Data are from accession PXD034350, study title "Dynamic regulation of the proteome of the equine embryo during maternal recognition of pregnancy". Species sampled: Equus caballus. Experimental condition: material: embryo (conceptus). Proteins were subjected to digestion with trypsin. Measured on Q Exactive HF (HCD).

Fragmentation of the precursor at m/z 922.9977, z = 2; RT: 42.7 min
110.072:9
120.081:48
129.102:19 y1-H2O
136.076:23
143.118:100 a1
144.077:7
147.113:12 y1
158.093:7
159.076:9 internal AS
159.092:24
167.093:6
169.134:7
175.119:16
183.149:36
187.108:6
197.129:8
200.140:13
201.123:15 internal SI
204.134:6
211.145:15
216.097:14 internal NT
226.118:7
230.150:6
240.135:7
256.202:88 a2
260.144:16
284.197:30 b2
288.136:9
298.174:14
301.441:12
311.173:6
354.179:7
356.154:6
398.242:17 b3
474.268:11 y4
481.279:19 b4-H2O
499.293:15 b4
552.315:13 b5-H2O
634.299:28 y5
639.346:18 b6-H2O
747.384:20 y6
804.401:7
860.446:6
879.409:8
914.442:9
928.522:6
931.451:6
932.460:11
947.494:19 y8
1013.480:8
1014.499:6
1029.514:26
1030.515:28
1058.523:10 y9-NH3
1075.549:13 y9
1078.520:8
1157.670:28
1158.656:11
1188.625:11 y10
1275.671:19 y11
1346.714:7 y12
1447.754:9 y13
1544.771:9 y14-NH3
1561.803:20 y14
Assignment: [Carbamidomethyl]-IINTASIQSLIC[Carbamidomethyl]NNVK
Posterior probability: 65%
Precursor neutral mass: 1843.981 Da